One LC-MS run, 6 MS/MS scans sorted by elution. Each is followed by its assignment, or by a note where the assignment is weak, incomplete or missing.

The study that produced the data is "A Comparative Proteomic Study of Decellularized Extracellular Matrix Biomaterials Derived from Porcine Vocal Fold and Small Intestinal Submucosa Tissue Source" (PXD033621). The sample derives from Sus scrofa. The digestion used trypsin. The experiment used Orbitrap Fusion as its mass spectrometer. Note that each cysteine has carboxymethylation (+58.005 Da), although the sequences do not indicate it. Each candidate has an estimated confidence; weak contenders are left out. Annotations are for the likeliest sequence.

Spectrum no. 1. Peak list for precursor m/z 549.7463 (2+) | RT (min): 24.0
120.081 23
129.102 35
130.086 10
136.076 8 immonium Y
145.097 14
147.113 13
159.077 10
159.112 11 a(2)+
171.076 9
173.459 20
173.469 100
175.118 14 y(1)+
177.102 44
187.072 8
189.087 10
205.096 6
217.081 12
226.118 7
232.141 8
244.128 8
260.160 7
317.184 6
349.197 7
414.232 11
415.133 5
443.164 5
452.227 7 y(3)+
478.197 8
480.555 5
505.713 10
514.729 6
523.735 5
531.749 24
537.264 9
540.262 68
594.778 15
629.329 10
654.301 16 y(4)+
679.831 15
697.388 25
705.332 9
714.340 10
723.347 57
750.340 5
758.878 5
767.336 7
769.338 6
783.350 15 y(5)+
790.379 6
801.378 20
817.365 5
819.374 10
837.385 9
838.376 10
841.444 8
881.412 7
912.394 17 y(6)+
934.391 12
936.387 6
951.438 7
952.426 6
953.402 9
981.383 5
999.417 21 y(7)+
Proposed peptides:
1. VSEEW[Oxidation]YNR (about even, 40%)
2. other (about even, 60%)

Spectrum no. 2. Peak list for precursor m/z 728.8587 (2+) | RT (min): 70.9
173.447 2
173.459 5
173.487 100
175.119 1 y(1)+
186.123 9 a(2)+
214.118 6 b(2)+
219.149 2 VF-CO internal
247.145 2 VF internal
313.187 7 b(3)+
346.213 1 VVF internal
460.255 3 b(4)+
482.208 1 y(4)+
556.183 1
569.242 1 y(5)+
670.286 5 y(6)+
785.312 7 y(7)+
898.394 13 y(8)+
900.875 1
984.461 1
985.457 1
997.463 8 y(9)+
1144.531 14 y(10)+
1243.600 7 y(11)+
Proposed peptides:
1. NVVFVIDTSGSM[Dioxidation]R (highly likely, 85%)
2. other (less likely, 15%)
Modifications: dioxidation on M12
Backbone bonds with an ion: 9 of 12
Source protein: Inter-alpha-trypsin inhibitor heavy chain 4 (ITIH4, A0A5G2R7M3)

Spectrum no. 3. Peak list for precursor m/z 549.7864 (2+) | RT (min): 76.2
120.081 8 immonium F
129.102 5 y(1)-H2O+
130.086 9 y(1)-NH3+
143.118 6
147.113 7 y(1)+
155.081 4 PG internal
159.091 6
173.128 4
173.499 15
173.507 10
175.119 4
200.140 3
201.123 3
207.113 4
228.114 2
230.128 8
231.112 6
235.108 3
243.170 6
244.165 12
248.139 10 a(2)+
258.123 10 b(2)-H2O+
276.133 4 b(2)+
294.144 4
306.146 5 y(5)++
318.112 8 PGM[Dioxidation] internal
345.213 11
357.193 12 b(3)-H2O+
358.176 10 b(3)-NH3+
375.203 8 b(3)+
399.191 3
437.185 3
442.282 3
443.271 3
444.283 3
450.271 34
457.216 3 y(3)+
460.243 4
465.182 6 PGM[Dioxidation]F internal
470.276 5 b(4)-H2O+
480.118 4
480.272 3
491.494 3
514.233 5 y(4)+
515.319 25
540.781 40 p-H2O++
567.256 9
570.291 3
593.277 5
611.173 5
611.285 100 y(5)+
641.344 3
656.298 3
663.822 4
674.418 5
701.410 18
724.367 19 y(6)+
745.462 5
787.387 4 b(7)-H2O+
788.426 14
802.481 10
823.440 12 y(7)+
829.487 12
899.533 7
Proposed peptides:
1. QFVIPGM[Dioxidation]FK (highly likely, 90%)
Modifications: dioxidation on M7
Backbone bonds with an ion: 6 of 8

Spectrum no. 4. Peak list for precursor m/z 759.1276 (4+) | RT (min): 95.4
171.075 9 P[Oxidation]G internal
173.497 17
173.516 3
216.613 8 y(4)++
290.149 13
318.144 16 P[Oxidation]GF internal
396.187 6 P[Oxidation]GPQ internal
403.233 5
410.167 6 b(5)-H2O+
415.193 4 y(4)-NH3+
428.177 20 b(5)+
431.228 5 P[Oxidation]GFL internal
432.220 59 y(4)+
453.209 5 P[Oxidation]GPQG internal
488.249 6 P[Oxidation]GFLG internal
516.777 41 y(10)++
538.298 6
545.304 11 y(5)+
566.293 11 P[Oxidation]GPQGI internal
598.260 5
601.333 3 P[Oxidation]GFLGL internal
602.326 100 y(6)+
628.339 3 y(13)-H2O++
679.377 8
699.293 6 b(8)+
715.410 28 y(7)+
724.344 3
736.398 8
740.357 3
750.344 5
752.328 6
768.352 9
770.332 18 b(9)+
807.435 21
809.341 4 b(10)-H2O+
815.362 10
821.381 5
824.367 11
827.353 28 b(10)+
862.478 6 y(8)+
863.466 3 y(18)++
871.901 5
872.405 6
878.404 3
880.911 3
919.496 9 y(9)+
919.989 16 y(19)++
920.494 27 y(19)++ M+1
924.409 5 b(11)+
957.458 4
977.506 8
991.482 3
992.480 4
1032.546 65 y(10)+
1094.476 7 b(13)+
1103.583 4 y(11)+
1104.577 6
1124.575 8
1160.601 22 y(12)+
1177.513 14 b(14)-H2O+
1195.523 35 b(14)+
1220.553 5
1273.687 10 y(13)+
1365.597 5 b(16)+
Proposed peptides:
1. GPSGEP[Oxidation]GTAGPP[Oxidation]GTP[Oxidation]GPQGILGAP[Oxidation]GFLGLP[Oxidation]GSR (more likely than not, 70%)
2. other (less likely, 30%)

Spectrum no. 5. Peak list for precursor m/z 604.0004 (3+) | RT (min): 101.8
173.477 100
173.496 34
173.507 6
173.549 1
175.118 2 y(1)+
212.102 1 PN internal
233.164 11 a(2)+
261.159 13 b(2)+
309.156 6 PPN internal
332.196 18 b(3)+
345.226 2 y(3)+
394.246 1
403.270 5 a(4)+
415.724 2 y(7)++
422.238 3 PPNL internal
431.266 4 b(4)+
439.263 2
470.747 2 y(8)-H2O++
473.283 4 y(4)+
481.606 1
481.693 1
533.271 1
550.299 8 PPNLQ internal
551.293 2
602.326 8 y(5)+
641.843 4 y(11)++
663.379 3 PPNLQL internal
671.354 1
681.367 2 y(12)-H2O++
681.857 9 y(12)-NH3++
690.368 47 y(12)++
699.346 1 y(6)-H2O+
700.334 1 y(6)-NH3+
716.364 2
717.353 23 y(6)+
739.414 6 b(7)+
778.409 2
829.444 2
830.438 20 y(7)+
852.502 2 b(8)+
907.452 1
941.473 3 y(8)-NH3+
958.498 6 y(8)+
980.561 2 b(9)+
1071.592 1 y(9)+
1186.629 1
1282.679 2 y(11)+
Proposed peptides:
1. LFAVPPNLQLN[Deamidated]EQGLR (almost certain, 99%)
Modifications: deamidation on N11
Backbone bonds with an ion: 12 of 15

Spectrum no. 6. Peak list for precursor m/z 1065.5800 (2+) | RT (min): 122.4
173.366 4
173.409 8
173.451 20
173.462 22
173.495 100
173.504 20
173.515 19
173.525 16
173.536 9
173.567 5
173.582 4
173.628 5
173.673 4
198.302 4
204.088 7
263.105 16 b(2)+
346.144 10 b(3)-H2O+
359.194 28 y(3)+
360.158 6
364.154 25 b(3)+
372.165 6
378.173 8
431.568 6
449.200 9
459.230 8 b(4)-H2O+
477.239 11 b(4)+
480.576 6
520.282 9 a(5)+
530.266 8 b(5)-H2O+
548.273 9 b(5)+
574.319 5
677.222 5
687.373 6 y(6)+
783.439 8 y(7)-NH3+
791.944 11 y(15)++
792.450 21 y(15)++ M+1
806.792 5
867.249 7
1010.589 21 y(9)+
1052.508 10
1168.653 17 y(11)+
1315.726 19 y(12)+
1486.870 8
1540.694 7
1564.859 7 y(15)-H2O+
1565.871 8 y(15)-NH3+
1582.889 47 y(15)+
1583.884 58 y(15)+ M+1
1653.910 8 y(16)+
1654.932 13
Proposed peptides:
1. VM[Dioxidation]TIAPGLFGTPLLNTLPDK (about even, 40%)
2. other (about even, 60%)